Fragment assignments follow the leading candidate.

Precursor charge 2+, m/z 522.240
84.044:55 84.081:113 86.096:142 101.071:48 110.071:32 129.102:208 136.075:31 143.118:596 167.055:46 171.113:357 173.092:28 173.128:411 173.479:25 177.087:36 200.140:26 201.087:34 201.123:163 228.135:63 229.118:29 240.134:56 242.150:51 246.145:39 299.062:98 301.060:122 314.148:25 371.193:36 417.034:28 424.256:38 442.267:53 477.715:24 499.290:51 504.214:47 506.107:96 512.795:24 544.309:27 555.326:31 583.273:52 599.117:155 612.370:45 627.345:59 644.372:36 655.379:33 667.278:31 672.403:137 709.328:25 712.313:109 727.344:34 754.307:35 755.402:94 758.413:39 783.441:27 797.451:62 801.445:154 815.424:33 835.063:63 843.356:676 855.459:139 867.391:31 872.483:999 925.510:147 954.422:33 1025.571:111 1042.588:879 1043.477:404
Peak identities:
y2 +SA	177.087
y5 +KDY	583.273
y6 +E	712.313
y7 +M	843.356
b2 +SI	201.123
b7	867.391
b8 +S	954.422
b8 2+	477.715
a2	173.128
precursor	1043.477
MEKD internal	504.214
imm E-H2O	84.044
imm K-NH3	84.081
imm L/I	86.096
imm Y	136.075
Assignment: SIMEKDYSA (confidence 0.98)
Monoisotopic mass: 1042.4641 Da | Intensity explained: 29% | Bond coverage: 5 of 8 | Protein: Nesprin-2 (SYNE2, Q8WXH0) | Position in protein: 1102-1110 | Measured neutral mass: 1042.465 Da

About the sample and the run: The origin of the sample is Homo sapiens. Experimental condition: run type: fraction series; strain: SK-N-MC expressing HLA-A*02:01; material: cells; health: Ewing sarcoma; treatment: untreated; extract: HLA class I peptides (bb7.2 immunoprecipitation); fraction: 2. There was no protease digestion in this experiment. The spectra were recorded on Orbitrap Fusion.